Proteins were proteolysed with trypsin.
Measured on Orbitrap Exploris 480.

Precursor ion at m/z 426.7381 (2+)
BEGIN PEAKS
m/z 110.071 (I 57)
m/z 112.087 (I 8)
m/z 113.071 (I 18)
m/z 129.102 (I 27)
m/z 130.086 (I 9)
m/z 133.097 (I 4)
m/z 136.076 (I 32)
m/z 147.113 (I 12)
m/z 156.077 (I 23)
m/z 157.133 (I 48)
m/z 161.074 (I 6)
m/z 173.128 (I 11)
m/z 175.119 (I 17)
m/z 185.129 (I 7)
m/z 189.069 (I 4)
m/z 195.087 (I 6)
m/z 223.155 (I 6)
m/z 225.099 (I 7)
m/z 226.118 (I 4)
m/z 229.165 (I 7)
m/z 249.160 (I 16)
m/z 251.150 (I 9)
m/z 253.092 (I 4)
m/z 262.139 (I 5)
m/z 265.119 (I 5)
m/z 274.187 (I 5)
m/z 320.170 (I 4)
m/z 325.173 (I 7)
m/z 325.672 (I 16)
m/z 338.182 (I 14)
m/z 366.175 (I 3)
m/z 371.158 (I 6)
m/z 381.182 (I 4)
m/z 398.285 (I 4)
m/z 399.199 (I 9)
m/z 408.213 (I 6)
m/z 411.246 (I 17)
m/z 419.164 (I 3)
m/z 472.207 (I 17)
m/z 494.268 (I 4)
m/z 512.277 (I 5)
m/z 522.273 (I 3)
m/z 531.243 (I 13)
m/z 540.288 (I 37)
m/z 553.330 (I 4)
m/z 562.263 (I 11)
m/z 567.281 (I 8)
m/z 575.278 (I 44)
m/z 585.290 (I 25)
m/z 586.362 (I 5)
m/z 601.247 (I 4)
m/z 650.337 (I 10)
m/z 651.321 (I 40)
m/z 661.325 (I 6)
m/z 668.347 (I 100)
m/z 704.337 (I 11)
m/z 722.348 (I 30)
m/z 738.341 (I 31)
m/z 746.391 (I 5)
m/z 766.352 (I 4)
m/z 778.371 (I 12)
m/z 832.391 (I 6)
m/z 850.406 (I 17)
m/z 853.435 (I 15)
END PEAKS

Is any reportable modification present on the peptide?
No, none.

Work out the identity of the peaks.
Imm-H 110.071, Imm-R-NH3 112.087, a2 157.133, y1 175.119, b2 185.129, y2 274.187, y5-H2O^2 325.672, internal-EHV 366.175, y3 411.246, y4-H2O 522.273, y4 540.288, b5-NH3 562.263, y5-H2O 650.337, y5-NH3 651.321, b6-NH3 661.325, y5 668.347

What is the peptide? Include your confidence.
1) AIQEHVR (0.98)

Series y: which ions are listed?
y1, y2, y3, y4 and y5.

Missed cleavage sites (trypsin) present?
No.

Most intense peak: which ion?
The ion y5 gives the peak at m/z 668.347; it corresponds to the last 5 residues (QEHVR), charge 1+.

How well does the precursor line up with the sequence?
The theoretical m/z is 426.7380, which gives an error of +0.3 ppm.